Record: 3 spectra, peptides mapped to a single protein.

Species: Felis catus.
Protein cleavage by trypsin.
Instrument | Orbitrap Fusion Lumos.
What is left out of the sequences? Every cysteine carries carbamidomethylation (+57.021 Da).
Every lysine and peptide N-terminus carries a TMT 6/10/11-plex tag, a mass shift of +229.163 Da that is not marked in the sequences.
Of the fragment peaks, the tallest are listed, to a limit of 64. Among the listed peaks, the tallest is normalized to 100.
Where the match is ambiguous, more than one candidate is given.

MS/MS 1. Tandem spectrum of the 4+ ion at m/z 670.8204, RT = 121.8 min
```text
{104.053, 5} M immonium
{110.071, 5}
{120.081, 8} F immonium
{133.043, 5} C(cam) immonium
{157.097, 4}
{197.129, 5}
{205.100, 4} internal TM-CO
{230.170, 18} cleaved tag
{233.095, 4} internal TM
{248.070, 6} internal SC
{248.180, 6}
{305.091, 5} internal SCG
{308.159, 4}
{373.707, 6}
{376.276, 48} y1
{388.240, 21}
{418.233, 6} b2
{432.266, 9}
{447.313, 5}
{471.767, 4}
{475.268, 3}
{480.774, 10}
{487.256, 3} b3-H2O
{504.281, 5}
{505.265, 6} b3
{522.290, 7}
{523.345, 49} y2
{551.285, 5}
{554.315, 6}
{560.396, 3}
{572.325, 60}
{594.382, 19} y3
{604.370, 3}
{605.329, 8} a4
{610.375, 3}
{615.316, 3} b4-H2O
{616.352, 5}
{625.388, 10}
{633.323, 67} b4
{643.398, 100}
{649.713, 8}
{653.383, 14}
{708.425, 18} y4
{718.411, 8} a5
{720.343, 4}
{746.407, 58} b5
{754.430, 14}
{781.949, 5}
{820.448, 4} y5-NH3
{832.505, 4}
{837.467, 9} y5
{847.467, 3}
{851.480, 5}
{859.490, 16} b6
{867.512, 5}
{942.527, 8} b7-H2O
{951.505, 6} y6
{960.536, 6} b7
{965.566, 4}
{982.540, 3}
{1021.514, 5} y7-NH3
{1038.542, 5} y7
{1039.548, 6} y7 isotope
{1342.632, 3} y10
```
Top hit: GMSQLITMSCGSCSNENAFK
Confidence in the match: very high
Runners-up: none close

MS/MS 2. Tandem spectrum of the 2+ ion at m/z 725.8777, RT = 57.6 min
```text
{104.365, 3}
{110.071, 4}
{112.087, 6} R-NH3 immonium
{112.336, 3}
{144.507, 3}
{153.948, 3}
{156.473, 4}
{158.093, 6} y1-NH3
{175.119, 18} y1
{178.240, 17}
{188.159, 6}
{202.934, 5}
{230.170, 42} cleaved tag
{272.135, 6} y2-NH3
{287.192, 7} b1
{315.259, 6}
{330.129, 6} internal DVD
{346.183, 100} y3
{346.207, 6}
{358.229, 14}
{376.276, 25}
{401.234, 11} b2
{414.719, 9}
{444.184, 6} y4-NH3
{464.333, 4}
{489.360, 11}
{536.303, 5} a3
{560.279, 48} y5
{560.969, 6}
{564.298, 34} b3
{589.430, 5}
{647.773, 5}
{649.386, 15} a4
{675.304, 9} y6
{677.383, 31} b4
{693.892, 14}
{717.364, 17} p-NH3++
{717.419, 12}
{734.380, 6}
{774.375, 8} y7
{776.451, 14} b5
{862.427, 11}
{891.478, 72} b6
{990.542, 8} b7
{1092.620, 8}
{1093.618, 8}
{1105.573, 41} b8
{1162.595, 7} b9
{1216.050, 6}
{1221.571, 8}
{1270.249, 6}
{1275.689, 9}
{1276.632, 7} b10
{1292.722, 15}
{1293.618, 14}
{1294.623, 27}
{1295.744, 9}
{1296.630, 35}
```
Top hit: GNYLVDVDGNR
Confidence in the match: very high
Runners-up: none close

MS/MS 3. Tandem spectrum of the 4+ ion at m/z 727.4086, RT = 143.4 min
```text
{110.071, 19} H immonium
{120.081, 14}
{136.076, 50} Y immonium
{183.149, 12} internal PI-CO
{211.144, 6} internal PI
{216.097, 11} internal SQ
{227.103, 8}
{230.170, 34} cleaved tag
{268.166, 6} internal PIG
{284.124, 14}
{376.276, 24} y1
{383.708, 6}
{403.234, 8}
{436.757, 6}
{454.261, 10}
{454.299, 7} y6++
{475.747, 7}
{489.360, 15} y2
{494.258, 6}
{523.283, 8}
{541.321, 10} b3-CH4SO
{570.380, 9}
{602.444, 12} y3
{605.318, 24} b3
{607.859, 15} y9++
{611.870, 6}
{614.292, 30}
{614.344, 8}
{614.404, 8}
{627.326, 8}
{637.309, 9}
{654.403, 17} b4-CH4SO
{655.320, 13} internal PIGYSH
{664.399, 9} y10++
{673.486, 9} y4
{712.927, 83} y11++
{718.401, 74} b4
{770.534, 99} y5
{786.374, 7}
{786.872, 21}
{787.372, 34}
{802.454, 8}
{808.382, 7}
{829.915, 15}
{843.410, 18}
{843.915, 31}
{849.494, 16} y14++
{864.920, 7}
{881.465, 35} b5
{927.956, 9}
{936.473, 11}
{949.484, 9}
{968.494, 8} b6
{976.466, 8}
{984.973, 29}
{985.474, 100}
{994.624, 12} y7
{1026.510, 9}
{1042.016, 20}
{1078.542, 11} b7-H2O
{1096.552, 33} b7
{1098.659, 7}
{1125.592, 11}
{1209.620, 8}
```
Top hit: M(ox)LDLYSQISSVPIGYSHPALLK
Confidence in the match: very high
Runners-up: none close

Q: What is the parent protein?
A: 4-aminobutyrate aminotransferase, mitochondrial (ABAT, A0ABI7WPM3).

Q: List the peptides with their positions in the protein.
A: GNYLVDVDGNR (82-92), MLDLYSQISSVPIGYSHPALLK (93-114), GMSQLITMSCGSCSNENAFK (154-173).

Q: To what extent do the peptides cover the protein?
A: 9% coverage, from 53 of 584 residues.